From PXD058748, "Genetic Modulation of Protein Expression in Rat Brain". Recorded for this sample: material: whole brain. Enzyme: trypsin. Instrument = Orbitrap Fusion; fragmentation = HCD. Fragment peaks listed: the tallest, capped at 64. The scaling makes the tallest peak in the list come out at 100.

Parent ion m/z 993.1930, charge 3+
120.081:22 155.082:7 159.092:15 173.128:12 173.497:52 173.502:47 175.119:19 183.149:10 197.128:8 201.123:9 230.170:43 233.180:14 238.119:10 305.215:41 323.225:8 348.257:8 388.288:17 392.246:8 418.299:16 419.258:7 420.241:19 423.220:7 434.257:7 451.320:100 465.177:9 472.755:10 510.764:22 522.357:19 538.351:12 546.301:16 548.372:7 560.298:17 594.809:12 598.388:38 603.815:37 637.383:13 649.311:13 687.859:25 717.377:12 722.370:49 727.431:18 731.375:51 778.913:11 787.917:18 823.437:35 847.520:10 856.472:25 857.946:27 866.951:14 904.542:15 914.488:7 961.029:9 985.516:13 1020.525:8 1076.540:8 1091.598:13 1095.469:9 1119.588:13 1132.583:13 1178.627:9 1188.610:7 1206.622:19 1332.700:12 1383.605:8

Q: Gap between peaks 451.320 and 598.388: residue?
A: The gap equals 147.068 and corresponds to phenylalanine (F), which has a residue mass of 147.068.

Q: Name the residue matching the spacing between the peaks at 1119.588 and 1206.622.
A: Observed difference: 87.034. Matching residue: serine (S). Residue mass: 87.032.

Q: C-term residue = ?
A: The residue is lysine (K).

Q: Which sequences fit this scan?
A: [+304.2071]-RANEMNVSPASLASLFEEEFK[+304.2071] [very high, 99%]

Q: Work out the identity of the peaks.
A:
y1+: 451.320
b11++: 731.375
b11-H2O++: 722.370
tag ion: 305.215
y2+: 598.388
b8++: 603.815
b13++: 823.437
b14-H2O++: 857.946
y4+: 856.472
b10++: 687.859
b6++: 510.764
immonium F: 120.081
b8+: 1206.622
y3+: 727.431
b12++: 787.917
b7++: 560.298
b14++: 866.951
y5+: 985.516
b7+: 1119.588
a7+: 1091.598
y6+: 1132.583
y8+: 1332.700
int(SL-CO): 173.128
b8-H2O++: 594.809
b12-H2O++: 778.913
int(SL): 201.123
a8+: 1178.627
b6+: 1020.525
b15-H2O++: 914.488
b8-H2O+: 1188.610

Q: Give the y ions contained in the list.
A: y1, y2, y3, y4, y5, y6 and y8.

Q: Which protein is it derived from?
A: cysteine--tRNA ligase (Cars2, A0A8I5ZXZ9), residues 187 to 207 (shared; other genes: 1).

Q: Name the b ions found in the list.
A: b6, b7, b8, b10, b11, b12, b13 and b14.